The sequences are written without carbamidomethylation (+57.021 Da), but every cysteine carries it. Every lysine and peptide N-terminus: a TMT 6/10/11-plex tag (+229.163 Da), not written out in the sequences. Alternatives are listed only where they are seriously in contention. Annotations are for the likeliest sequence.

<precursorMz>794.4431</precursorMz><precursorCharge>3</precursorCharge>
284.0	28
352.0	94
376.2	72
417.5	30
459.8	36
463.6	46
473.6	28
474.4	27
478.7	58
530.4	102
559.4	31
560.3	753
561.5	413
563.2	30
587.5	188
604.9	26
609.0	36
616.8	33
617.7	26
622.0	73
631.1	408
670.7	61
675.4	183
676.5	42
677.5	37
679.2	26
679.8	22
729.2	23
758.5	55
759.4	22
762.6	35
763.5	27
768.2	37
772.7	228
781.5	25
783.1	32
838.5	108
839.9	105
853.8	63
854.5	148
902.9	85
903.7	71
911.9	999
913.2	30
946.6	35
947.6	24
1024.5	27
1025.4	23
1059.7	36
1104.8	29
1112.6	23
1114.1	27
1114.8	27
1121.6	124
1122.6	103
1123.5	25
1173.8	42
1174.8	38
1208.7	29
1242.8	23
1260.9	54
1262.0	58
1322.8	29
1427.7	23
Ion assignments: [(376.2, "y1"), (560.3, "y3"), (675.4, "y4"), (838.5, "y5"), (1024.5, "y6"), (1121.6, "y7"), (1208.7, "y8"), (604.9, "y8²⁺"), (1322.8, "y9"), (352.0, "b2²⁺"), (417.5, "b3²⁺"), (946.6, "b4"), (1059.7, "b5"), (530.4, "b5²⁺"), (1173.8, "b6"), (1260.9, "b7"), (631.1, "b7²⁺"), (772.7, "b9²⁺"), (911.9, "b11²⁺"), (1242.8, "b7-H2O"), (559.4, "a1"), (587.5, "b1 or b6²⁺"), (902.9, "b11-H2O²⁺ or b11-NH3²⁺"), (676.5, "y4 13C"), (947.6, "b4 13C"), (1122.6, "y7 13C"), (1174.8, "b6 13C")]
Peptide: KDMILNSPWYDPSK
Confidence: 0.99
Not ruled out: none
Mods: only the fixed ones; Explained intensity: 67%; Bond coverage: 11 of 13; Protein: Ankyrin repeat protein (PAPYR_10338, A0ABQ8U654); Species: Paratrimastix pyriformis; Order not fixed by the main ion series: K1-D2, P12-S13

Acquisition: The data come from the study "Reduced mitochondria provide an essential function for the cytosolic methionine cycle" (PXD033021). The specimen is from Paratrimastix pyriformis. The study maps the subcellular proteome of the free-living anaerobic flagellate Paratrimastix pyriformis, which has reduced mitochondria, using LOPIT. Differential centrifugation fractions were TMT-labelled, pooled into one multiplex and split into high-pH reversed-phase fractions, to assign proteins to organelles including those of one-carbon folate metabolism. The sample: material: cells; tmt channels: differential centrifugation subcellular fractions (LOPIT). Proteins were proteolysed with trypsin. MS instrument: Orbitrap Fusion | fragmentation: CID. The fragment scans are low resolution (about ±0.5 m/z).